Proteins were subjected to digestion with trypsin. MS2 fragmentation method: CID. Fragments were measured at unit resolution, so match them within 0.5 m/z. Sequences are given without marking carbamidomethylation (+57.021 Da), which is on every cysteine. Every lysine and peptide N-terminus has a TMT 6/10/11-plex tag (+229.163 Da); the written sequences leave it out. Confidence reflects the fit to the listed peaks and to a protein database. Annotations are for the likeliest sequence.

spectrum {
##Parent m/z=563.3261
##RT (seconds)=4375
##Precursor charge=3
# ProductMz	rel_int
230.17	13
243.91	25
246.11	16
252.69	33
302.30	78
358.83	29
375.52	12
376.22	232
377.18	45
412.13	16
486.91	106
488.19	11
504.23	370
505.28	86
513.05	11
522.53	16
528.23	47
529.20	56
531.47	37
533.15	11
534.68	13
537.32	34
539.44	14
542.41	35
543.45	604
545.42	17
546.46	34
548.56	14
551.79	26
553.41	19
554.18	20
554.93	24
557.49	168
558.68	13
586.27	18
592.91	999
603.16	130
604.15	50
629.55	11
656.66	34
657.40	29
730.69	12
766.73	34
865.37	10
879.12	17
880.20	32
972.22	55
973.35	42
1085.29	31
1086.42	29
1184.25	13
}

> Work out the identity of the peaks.
ion	m/z
y1+	376.22
y2+	504.23
y2++	252.69
y3+	603.16
y7++	551.79
b6+	972.22
b7+	1085.29
b7++	543.45
b8++	592.91
b9++	656.66
b6++ or y6++	486.91
p-H2O+++	557.49
y1+ 13C	377.18
y2+ 13C	505.28
y3+ 13C	604.15

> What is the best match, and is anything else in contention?
LQDEQEIVQK
Conf.: 99%

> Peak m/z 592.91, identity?
m/z 592.91 is assigned as b8++, that is, the first 8 residues (LQDEQEIV), charge 2+.

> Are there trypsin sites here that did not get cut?
Missed sites: 0.

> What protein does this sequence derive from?
Nesprin-1 (Syne1, Q6ZWR6), residues 21 to 30.